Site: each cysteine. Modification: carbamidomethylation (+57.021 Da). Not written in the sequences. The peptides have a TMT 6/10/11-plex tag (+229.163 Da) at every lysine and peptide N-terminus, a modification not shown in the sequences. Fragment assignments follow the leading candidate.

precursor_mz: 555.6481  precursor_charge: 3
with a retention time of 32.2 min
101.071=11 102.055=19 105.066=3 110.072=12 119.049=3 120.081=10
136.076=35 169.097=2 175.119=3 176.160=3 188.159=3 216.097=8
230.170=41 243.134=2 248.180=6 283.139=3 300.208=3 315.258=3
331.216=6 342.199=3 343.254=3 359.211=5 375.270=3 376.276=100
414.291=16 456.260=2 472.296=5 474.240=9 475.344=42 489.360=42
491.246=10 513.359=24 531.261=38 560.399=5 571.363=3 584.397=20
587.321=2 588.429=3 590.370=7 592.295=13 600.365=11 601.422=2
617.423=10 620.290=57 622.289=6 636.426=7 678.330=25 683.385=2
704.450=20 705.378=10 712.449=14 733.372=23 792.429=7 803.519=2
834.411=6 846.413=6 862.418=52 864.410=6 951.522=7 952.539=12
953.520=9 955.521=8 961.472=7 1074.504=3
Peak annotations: {"y1": 376.276, "b3": 620.290, "b5": 862.418, "y2": 489.360, "intact tag": 230.170, "b4": 733.372, "y4": 704.450, "Imm-E": 102.055, "a3": 592.295, "Imm-Q": 101.071, "a4": 705.378, "b2": 491.246, "y3": 617.423, "internal SQ": 216.097, "b1": 331.216, "y5": 803.519, "internal EI": 243.134}
Likeliest peptide: TCEIEVSQLK, 0.99
Elemental formula: C66[13C]8H127N15[15N]2O23S; Monoisotopic mass: 1663.9221 Da; Error: +0.3 ppm; Explained intensity: 51%; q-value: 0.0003; Taxon: Homo sapiens; Residues the ladder does not order: none

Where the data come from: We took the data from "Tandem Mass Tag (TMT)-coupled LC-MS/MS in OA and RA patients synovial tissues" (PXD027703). Source species: Homo sapiens. Experimental condition: run type: fraction series; material: synovial tissue; mixed groups: rheumatoid arthritis pools and osteoarthritis pools; extract: high pH reversed-phase peptide fraction. Digest: trypsin. The spectra come from Q Exactive, and fragmentation was by HCD.